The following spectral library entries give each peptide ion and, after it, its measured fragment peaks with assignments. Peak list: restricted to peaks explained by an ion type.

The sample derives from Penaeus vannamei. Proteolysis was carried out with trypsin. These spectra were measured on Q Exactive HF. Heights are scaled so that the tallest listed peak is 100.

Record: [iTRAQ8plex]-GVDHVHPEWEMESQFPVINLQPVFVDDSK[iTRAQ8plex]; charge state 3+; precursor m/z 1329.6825
1210.660(100) <y8+>, 949.515(82) <b6+>, 538.348(65) <y2+>, 576.327(54) <b3+>, 812.459(46) <b5+>
983.458(45) <b14++>, 1056.991(40) <b15++>, 197.128(38) <int. PV>, 713.387(34) <b4+>, 653.375(34) <y3+>
974.453(32) <b14-H2O++>, 875.910(31) <b12++>, 451.316(30) <y1+>, 768.402(30) <y4+>, 169.133(28) <int. PV-CO>
745.869(27) <b10++>, 1014.540(25) <y6+>, 424.255(25) <int. PVIN>, 537.341(20) <int. PVINL>, 228.134(18) <int. IN>
1321.699(17) <y9-NH3+>, 867.473(17) <y5+>, 910.422(16) <b13-H2O++>, 344.197(16) <int. FPV>, 919.428(15) <b13++>
921.522(15) <a6+>, 1155.058(14) <b17++>, 461.303(14) <b2+>, 811.387(13) <b11++>, 665.401(13) <int. PVINLQ>
310.213(12) <int. PVI>, 1565.847(11) <y11+>, 362.231(11) <b1+>, 588.304(11) <b8++>, 1175.610(10) <b8+>
110.071(10) <imm(H)>, 542.222(9) <int. PEWE>, 681.349(9) <b9++>, 1047.984(9) <b15-H2O++>, 1105.518(9) <b16++>
784.464(9) <a5+>, 341.218(7) <int. INL>, 1268.626(7) <b19++>, 1451.809(7) <y10+>
How sure: secure, 99%

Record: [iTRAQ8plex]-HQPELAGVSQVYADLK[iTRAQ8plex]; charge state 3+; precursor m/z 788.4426
519.285(100) <b7++>, 451.314(89) <y1+>, 570.331(70) <b2+>, 136.076(65) <imm(Y)>, 913.531(52) <y5+>
110.071(44) <imm(H)>, 564.401(36) <y2+>, 568.818(32) <b8++>, 667.361(31) <b10-H2O++>, 750.472(30) <y4+>
455.258(28) <b5++>, 679.429(28) <y3+>, 490.776(27) <b6++>, 442.272(27) <b1+>, 398.713(27) <b4++>
676.366(26) <b10++>, 603.334(24) <b9-H2O++>, 612.335(23) <b9++>
How sure: secure, 99%

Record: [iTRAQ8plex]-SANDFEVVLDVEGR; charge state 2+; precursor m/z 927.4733
460.250(100) <y4+>, 232.140(80) <y2+>, 175.118(58) <y1+>, 392.239(43) <b1+>, 692.345(41) <b4+>
1162.612(40) <y10+>, 968.455(33) <b6+>, 305.208(30) <tag ion>, 1462.703(22) <y13+>, 886.494(21) <y8+>
918.469(21) <parent-H2O++>, 1067.514(20) <b7+>, 575.277(20) <y5+>, 463.276(19) <b2+>, 688.359(18) <y6+>
1166.587(16) <b8+>, 1277.628(13) <y11+>, 158.093(12) <y1-NH3+>, 787.430(12) <y7+>, 361.181(12) <y3+>
577.319(12) <b3+>, 1391.672(11) <y12+>, 445.262(11) <b2-H2O+>, 229.118(11) <int. EV>, 1394.691(9) <b10+>
How sure: secure, 99%

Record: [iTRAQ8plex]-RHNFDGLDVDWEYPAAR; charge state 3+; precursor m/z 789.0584
630.313(100) <b8++>, 175.119(97) <y1+>, 110.071(92) <imm(H)>, 487.757(53) <b5++>, 737.369(47) <b10++>
136.075(38) <imm(Y)>, 577.310(32) <y5+>, 892.428(28) <y7+>, 1007.458(27) <y8+>, 414.244(25) <y4+>
516.270(24) <b6++>, 706.354(20) <y6+>, 159.091(19) <imm(W)>, 621.817(14) <b8-NH3++>
How sure: secure, 99%